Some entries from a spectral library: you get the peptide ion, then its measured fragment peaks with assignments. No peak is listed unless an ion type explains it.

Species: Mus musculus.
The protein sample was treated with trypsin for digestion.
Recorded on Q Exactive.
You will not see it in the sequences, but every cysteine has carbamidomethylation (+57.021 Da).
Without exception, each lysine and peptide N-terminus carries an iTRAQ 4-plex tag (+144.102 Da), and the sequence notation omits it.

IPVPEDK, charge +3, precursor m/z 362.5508
```text
145.108:383 [intact tag]
230.198:74 [a1]
258.193:175 [b1]
274.188:21 [y1-NH3]
291.215:999 [y1]
406.242:117 [y2]
426.320:25 [a3]
454.315:105 [b3]
517.274:100 [y3-H2O]
535.284:84 [y3]
632.336:27 [y4]
```
Est. probability: 0.95

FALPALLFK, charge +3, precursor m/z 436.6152
```text
120.081:410 [immonium F]
145.109:228 [intact tag]
291.214:653 [y1]
292.178:140 [b1]
363.214:368 [b2]
438.283:800 [y2]
448.304:237 [a3]
476.299:999 [b3]
551.369:218 [y3]
644.389:343 [b5]
```
Est. probability: 0.99